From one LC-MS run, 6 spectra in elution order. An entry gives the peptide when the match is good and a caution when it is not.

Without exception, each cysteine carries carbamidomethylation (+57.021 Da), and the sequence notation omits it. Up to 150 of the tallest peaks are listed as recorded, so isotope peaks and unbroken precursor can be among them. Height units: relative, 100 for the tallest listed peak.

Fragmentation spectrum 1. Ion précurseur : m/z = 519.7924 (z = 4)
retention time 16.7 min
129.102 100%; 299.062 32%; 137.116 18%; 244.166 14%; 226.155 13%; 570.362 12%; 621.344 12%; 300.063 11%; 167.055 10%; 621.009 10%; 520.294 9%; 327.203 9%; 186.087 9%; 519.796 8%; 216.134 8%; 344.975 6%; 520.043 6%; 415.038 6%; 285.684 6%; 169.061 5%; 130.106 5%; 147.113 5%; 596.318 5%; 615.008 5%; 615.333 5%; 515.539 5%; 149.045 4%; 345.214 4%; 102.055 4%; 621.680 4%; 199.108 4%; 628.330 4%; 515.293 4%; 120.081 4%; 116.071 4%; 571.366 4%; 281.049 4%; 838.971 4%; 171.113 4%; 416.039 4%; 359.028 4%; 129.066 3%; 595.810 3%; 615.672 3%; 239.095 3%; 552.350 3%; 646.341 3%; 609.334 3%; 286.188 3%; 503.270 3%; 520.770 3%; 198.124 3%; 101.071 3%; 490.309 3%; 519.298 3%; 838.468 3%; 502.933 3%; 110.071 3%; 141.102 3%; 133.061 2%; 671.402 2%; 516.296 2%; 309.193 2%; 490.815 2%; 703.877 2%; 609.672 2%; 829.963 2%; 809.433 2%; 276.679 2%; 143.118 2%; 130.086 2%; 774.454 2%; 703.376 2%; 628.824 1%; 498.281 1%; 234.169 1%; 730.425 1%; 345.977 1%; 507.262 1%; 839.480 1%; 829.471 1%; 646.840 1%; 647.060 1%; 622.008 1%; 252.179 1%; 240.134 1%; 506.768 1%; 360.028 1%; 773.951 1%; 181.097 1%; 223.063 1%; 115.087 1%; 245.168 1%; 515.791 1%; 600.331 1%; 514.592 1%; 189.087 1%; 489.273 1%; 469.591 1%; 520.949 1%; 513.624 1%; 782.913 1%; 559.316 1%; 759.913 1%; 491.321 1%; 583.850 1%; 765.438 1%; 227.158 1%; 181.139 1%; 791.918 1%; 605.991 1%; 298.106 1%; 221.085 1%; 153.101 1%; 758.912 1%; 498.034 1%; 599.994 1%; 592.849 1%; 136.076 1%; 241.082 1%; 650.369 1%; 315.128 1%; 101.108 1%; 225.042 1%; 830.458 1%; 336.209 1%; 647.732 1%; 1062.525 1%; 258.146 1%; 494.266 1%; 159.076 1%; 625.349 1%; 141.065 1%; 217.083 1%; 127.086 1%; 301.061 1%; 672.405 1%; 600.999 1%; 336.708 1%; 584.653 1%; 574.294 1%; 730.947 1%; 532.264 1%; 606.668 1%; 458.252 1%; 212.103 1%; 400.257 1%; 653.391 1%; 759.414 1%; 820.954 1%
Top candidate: SKGQESFKKQEKTPKTPK
Confidence: 0.99
Fragment annotation: y1+ (147.11), y2+ (244.17), y3+ (345.21), y5+ (570.36), y5++ (285.68), y6+ (671.40), y6++ (336.21), y7++ (400.26), y10++ (592.85), y13++ (773.95), y14++ (838.47), y14+++ (559.32), y16+++ (621.01), y17++++ (498.03), b2+ (216.13), b12++ (703.38), b13+++ (502.93), y1-H2O+ (129.10), y1-NH3+ (130.09), y2-H2O+ (226.16), y3-H2O+ (327.20), y5-H2O+ (552.35), y5-H2O++ (276.68), y6-H2O+ (653.39), y10-H2O++ (583.85), y13-NH3++ (765.44), y14-H2O++ (829.47), y14-NH3++ (829.96), b2-H2O+ (198.12), b2-NH3+ (199.11), prec-H2O++++ (515.29), prec-NH3++++ (515.54), int(GQE) (315.13), immonium Q (101.07), immonium K (101.11), immonium E (102.06), immonium F (120.08), y1-H2O+ iso1 (130.11), y2-H2O+ iso1 (227.16), y2+ iso1 (245.17), y5++ iso1 (286.19), y17++++ iso1 (498.28), b13+++ iso1 (503.27), prec-NH3++++ iso1 (515.79), y5+ iso1 (571.37), y16+++ iso1 (621.34), y16+++ iso2 (621.68), y6+ iso1 (672.41), b12++ iso1 (703.88), y13++ iso1 (774.45), y14-NH3++ iso1 (830.46), y14++ iso1 (838.97)

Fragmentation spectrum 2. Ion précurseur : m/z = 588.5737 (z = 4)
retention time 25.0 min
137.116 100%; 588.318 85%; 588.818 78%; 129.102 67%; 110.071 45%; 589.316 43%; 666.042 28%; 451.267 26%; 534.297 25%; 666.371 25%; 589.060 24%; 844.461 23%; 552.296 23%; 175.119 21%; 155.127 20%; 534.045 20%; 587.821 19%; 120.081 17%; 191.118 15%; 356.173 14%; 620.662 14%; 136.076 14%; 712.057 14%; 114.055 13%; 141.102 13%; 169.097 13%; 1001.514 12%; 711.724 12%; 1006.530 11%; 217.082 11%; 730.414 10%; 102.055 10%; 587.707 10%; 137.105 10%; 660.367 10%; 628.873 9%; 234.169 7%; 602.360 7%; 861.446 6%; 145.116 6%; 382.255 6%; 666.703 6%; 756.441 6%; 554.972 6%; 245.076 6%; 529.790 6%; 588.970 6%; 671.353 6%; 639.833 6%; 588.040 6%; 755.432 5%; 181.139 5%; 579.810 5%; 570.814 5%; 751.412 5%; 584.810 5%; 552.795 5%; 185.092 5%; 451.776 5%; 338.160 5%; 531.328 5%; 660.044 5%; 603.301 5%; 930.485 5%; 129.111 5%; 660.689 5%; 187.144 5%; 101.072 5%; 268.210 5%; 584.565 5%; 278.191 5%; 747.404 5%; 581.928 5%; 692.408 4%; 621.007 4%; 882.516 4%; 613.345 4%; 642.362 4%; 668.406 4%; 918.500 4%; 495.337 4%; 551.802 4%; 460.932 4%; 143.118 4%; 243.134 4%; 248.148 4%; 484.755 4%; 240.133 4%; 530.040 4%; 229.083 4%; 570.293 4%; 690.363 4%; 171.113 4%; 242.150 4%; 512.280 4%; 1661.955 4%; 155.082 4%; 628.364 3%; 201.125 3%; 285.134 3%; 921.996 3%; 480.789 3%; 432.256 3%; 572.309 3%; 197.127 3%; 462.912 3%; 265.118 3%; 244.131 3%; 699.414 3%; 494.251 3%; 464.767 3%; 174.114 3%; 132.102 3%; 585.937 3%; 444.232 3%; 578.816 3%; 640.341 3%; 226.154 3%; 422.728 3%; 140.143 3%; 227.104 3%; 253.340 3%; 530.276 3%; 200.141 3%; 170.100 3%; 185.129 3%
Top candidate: AFHAALRNSPVNTKNQAVKER
Confidence: 0.99
Fragment annotation: y1+ (175.12), y3+ (432.26), y4+ (531.33), y5+ (602.36), y6+ (730.41), y7+ (844.46), y7++ (422.73), y17+++ (642.36), y18+++ (666.04), y19+++ (711.72), y19++++ (534.05), y20++++ (570.81), b3+ (356.17), b9++ (484.76), b12++ (639.83), b13++ (690.36), y16-H2O++ (918.50), b3-H2O+ (338.16), a2+ (191.12), immonium Q (101.07), immonium E (102.06), immonium H (110.07), immonium F (120.08), y19++++ iso1 (534.30), y18+++ iso1 (666.37), y18+++ iso2 (666.70), y19+++ iso1 (712.06)

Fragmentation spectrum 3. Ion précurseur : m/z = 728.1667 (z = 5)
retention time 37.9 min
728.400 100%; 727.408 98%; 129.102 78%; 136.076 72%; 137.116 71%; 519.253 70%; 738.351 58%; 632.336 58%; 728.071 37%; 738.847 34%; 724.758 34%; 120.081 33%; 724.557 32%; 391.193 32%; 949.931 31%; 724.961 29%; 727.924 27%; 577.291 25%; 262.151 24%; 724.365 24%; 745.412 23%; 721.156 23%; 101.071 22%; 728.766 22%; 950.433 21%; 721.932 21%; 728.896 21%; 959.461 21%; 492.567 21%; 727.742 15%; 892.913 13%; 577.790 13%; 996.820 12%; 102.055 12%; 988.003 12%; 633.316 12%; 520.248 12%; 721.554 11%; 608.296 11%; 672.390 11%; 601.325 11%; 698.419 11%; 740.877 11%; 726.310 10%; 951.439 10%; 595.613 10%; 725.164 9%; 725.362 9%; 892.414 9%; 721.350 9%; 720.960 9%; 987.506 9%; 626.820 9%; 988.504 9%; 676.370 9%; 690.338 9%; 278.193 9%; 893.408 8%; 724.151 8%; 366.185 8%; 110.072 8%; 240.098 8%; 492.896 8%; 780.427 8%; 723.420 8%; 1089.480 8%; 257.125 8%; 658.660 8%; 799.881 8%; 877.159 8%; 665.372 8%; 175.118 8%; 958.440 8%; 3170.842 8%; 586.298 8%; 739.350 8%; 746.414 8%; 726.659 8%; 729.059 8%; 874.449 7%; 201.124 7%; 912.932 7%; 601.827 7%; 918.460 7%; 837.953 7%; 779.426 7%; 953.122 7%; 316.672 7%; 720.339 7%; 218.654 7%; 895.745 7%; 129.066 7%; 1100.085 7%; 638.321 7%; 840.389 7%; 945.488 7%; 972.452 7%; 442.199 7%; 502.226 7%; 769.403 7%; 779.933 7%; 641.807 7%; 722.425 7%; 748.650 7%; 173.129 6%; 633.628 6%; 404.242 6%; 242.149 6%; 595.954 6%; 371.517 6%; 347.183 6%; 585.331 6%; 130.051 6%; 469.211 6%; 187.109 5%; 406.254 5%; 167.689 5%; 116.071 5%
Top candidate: QQEEKIEKMRAEDGENYDIKKQAEILQESR at M+1
Confidence: 0.90
Fragment annotation: y1+ (175.12), y2+ (262.15), y3+ (391.19), y4+ (519.25), y5+ (632.34), y5++ (316.67), y6+ (745.41), y7+ (874.45), y8+ (945.49), y10++ (601.33), y11++ (665.37), y12++ (721.93), y13++ (779.43), b2+ (257.13), b16++ (958.44), y4-NH3+ (502.23), b2-NH3+ (240.10), b13-NH3++ (799.88), b15-H2O++ (892.41), b15-NH3++ (892.91), b16-NH3++ (949.93), a1+ (101.07), prec-H2O^5 (724.37), prec-NH3^5 (724.56), immonium E (102.06), immonium Y (136.08), y10++ iso1 (601.83), prec-NH3^5 iso1 (724.76), prec-NH3^5 iso2 (724.96), prec-NH3^5 iso3 (725.16), y6+ iso1 (746.41), y13++ iso1 (779.93), b15-NH3++ iso1 (893.41), b16-NH3++ iso1 (950.43)

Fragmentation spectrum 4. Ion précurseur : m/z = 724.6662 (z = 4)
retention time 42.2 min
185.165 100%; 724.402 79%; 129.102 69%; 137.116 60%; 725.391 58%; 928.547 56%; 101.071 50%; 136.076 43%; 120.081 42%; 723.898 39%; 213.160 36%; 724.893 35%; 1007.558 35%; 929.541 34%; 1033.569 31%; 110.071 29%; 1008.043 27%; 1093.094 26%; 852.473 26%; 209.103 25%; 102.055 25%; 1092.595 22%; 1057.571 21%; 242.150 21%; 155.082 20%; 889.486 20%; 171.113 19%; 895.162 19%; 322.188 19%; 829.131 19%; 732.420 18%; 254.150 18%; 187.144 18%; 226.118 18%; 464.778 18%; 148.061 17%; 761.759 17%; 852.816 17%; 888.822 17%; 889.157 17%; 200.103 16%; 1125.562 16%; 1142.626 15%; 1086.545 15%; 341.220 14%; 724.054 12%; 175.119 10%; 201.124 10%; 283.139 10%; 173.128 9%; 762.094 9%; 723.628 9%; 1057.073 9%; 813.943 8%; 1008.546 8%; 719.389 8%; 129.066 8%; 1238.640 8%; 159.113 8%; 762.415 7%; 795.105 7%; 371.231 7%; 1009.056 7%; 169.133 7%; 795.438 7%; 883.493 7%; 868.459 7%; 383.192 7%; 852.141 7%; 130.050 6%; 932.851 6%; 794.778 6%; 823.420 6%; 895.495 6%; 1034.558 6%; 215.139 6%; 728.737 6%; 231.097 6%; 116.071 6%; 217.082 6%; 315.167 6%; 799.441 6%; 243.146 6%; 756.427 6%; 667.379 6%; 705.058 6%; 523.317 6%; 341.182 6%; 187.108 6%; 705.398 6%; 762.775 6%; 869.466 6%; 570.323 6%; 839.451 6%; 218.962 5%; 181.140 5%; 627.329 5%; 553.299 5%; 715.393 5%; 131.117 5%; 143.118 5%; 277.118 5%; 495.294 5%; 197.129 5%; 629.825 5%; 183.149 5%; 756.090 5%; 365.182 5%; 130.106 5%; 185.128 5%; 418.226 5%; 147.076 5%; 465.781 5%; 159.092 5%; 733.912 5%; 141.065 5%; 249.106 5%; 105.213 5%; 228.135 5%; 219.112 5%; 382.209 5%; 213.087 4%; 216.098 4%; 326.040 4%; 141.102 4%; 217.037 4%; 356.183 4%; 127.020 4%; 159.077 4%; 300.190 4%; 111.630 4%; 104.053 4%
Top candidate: VLQATVVAVGSGSKGKGGEIQPVSVKVGDK at M+1
Confidence: 0.90
Fragment annotation: y4+ (418.23), y7+ (732.42), y9+ (928.55), y9++ (464.78), y16++ (799.44), y21++ (1007.56), y22++ (1057.07), y22+++ (705.06), y23++ (1092.60), y23+++ (728.74), y24+++ (761.76), y25+++ (794.78), y27+++ (852.14), b2+ (213.16), b3+ (341.22), y1-H2O+ (129.10), y7-NH3+ (715.39), y15-NH3++ (762.42), b5-H2O+ (495.29), a2+ (185.17), int(AVG) (228.14), int(GKG) (243.15), int(TVV) (300.19), int(AVGS) (315.17), int(ATVV) (371.23), immonium Q (101.07), immonium E (102.06), y1-H2O+ iso1 (130.11), y22+++ iso1 (705.40), y24+++ iso1 (762.09), y27+++ iso1 (852.47), y22++ iso1 (1057.57), y23++ iso1 (1093.09)

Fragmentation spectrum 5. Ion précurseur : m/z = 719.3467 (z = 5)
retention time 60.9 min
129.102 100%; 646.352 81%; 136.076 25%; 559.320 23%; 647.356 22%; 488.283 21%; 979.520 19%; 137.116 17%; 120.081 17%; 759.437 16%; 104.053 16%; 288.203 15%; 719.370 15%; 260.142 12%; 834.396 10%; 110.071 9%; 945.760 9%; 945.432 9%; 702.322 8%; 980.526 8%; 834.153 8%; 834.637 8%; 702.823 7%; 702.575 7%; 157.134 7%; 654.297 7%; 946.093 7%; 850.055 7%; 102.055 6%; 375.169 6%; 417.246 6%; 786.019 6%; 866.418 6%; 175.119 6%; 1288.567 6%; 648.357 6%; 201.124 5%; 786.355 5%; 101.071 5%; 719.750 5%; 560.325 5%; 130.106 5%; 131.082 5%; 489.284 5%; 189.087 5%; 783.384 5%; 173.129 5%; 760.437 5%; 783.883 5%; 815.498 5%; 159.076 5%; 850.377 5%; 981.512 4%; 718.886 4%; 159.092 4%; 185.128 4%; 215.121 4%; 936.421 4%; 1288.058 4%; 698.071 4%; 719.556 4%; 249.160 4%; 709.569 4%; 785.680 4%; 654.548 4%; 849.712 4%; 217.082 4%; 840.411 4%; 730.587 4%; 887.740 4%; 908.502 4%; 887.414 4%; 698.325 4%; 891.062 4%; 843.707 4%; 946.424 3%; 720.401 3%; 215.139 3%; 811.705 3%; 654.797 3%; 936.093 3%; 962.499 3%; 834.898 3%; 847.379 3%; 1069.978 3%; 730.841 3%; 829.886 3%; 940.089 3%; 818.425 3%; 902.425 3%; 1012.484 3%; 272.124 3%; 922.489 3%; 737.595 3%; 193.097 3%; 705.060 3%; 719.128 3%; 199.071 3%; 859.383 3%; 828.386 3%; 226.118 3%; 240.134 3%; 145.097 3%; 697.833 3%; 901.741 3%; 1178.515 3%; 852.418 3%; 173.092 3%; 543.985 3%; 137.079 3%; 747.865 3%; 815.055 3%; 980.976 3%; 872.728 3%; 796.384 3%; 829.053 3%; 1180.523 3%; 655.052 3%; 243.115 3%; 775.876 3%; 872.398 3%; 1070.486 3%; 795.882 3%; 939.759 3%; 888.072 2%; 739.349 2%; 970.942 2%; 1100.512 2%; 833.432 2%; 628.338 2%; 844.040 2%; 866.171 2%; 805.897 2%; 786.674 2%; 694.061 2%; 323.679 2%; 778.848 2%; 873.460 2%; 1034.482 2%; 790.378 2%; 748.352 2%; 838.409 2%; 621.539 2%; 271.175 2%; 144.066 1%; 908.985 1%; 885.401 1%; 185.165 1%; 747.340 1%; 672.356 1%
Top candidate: MKDTDSEEEIREAFRVFDKDGN[Deamidated]GYISAAELR
Confidence: 0.60
Other candidates: MKDTDSEEEIREAFRVFDKDGNGYISAAELR at M+1 - 0.30
The 1 Da shift has two readings: isotope or deamidation.
Fragment annotation (top candidate): y1+ (175.12), y2+ (288.20), y3+ (417.25), y4+ (488.28), y5+ (559.32), y6+ (646.35), y6++ (323.68), y7+ (759.44), y9+ (979.52), b2+ (260.14), b3+ (375.17), b23+++ (891.06), b24+++ (945.43), y2-NH3+ (271.18), y6-H2O+ (628.34), y9-NH3+ (962.50), b2-NH3+ (243.12), int(SA-CO) (131.08), int(SA) (159.08), int(IS-CO) (173.13), int(DT-CO) (189.09), int(DT-H2O) (199.07), int(IS) (201.12), int(DT) (217.08), int(AAE) (272.12), immonium E (102.06), immonium M (104.05), immonium F (120.08), immonium Y (136.08), immonium Y iso1 (137.08), y4+ iso1 (489.28), y5+ iso1 (560.33), y6+ iso1 (647.36), y6+ iso2 (648.36), y7+ iso1 (760.44), b24+++ iso1 (945.76), b24+++ iso2 (946.09), b24+++ iso3 (946.42), y9+ iso1 (980.53)

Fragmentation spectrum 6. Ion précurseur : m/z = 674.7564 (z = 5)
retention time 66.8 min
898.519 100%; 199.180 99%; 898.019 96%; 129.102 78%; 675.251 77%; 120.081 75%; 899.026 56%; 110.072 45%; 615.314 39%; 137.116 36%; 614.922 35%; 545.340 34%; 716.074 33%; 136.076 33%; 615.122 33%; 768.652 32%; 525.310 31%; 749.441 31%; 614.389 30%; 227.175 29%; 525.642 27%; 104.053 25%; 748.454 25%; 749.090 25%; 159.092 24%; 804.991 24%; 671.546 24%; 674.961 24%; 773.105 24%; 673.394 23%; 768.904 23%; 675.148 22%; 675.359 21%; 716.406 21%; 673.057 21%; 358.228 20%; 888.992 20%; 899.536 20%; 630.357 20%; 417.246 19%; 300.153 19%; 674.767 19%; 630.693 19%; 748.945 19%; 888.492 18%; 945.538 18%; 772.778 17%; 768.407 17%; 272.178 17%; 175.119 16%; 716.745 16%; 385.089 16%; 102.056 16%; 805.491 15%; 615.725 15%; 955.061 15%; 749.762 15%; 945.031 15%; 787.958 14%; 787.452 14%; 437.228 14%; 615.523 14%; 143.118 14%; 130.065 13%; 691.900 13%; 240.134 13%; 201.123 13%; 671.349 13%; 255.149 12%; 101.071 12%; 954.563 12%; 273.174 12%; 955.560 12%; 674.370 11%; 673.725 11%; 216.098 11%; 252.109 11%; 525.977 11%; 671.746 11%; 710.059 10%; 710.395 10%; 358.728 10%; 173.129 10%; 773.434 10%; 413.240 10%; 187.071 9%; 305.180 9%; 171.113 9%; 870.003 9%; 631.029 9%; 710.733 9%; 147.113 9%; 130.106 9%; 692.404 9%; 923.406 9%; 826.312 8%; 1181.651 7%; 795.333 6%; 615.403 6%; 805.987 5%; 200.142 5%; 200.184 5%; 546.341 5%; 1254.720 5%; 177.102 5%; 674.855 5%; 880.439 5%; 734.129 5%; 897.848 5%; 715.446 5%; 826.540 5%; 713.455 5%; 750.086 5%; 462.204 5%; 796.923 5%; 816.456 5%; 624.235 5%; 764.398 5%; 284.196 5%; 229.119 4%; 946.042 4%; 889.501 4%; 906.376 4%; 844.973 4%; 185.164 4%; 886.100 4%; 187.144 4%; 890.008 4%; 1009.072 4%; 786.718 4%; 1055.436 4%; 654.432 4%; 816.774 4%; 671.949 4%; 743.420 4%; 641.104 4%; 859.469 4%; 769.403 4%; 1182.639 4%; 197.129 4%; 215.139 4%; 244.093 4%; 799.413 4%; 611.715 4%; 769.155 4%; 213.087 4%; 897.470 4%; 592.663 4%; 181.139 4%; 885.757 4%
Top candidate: WLHNEDQMAVEKLSDGIRKFAADAVKLER
Confidence: 0.99
Fragment annotation: y1+ (175.12), y3+ (417.25), y4+ (545.34), y4++ (273.17), y6+ (715.45), y6++ (358.23), y14++ (787.45), y14+++ (525.31), y15++ (844.97), y16++ (888.49), y16+++ (592.66), y17++ (945.03), y17+++ (630.36), y18++ (1009.07), y18+++ (673.06), y19+++ (716.07), y20+++ (749.09), y21+++ (772.78), y22+++ (816.46), y24+++ (897.47), y27^5 (614.92), b3+ (437.23), b6+ (795.33), b7+ (923.41), b7++ (462.20), b23+++ (885.76), b7-NH3+ (906.38), a2+ (272.18), prec-NH3^5 (671.35), int(AVE) (300.15), immonium Q (101.07), immonium E (102.06), immonium M (104.05), immonium H (110.07), immonium F (120.08), immonium W (159.09), y6++ iso1 (358.73), y14+++ iso1 (525.64), y14+++ iso2 (525.98), y4+ iso1 (546.34), y27^5 iso1 (615.12), y17+++ iso1 (630.69), y17+++ iso2 (631.03), prec-NH3^5 iso1 (671.55), prec-NH3^5 iso2 (671.75), prec-NH3^5 iso3 (671.95), y18+++ iso1 (673.39), y18+++ iso2 (673.73), y19+++ iso1 (716.41), y19+++ iso2 (716.75), y14++ iso1 (787.96), y16++ iso1 (888.99), y16++ iso2 (889.50), y16++ iso3 (890.01), y17++ iso1 (945.54), y17++ iso2 (946.04)

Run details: Organism of origin: Homo sapiens. Conditions of this sample: strain: MCF-7; material: cell lysate; method: SILAC, Q Exactive; silac pair: MCF-7 vs MCF-7 control. enzyme=trypsin. Fragment ions were generated by HCD.